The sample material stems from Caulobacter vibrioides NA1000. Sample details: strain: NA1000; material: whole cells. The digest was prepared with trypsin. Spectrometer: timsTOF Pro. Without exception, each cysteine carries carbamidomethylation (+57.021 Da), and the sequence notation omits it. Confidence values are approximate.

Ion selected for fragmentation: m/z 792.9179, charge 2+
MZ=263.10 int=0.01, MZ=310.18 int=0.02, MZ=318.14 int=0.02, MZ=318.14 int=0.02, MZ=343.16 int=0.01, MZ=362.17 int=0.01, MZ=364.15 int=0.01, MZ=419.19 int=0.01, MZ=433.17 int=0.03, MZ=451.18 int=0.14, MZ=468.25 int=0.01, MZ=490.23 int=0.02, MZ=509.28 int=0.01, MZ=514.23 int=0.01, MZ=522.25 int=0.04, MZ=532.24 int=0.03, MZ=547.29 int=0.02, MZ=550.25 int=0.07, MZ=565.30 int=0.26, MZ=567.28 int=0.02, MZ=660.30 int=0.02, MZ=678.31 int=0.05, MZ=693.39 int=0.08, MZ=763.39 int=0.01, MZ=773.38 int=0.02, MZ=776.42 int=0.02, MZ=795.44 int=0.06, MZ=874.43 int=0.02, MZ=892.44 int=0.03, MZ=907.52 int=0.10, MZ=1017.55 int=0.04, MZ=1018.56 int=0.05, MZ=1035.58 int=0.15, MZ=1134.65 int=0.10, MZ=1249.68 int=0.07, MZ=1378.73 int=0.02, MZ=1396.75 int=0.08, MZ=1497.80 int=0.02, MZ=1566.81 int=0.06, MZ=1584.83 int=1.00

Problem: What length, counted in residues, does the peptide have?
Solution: The peptide is 14 residues long.

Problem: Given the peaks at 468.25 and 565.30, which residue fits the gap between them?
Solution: The observed gap, 97.05, agrees with the residue mass of proline (P), 97.05.

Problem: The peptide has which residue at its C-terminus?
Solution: Lysine, symbol K.

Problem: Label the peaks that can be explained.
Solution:
310.18 → y2 +YK
468.25 → y4 +GT
565.30 → y5 +P
693.39 → y6 +K
907.52 → y8 +LT
1035.58 → y9 +Q
1134.65 → y10 +V
1249.68 → y11 +D
1396.75 → y12 +F
1497.80 → y13 +T
451.18 → b4
550.25 → b5 +V
678.31 → b6 +Q
892.44 → b8 +LT
547.29 → y5-H2O
1018.56 → y9-NH3
509.28 → y9-H2O 2+
1378.73 → y12-H2O
318.14 → b3-H2O
433.17 → b4-H2O
532.24 → b5-H2O
660.30 → b6-H2O
773.38 → b7-H2O
874.43 → b8-H2O
522.25 → a5
1584.83 → precursor
263.10 → FD internal
343.16 → DVQ internal
362.17 → FDV internal
364.15 → TFD internal
419.19 → PGTY internal
490.23 → FDVQ internal

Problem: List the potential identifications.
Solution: STFDVQLTKPGTYK
Confidence: firm
Other possibilities: none found

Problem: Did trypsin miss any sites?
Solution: Count: 0.

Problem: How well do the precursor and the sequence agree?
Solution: Expected m/z 792.9170; deviation +1.1 ppm.